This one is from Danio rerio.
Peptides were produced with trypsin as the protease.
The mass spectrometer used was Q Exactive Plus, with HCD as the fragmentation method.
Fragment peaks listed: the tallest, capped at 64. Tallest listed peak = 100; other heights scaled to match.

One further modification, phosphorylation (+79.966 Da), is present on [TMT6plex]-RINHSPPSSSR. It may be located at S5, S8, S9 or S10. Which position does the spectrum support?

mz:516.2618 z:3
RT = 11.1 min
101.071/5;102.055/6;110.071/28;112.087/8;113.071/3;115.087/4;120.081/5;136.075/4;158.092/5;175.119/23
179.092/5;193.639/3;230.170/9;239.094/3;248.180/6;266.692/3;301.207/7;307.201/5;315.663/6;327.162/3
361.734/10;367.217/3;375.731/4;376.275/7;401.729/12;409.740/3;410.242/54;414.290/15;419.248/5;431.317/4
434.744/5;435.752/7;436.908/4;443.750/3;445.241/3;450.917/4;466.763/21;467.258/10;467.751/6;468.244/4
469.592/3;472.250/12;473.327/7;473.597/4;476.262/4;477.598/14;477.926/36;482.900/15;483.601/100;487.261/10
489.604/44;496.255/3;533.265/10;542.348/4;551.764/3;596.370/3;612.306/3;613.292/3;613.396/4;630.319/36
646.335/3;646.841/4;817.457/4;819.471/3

It sits on S5: [TMT6plex]-RINHS[Phospho]PPSSSR. When tested against y6++ at 315.663, y5 at 533.265 and y6 at 630.319, the placement at S5 holds and the placement at S8 does not. Judged by y6++ at 315.663, y5 at 533.265 and y6 at 630.319, the fit is to S5 and not to S9. Ion(s) y6++ at 315.663, y5 at 533.265 and y6 at 630.319: match for S5, no match for S10.

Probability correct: 0.99
Peak annotations: 110.07 is immonium H, 112.09 is immonium R-NH3, 158.09 is y1-NH3, 175.12 is y1, 193.64 is b1++, 230.17 is whole tag, 307.20 is b3++, 315.66 is y6++, 367.22 is b4-NH3++, 375.73 is b4++, 410.24 is b5-H3PO4++, 483.60 is parent-H3PO4+++, 533.27 is y5, 596.37 is b3-NH3, 612.31 is y6-H2O, 613.29 is y6-NH3, 613.40 is b3, 630.32 is y6, 819.47 is b5-H3PO4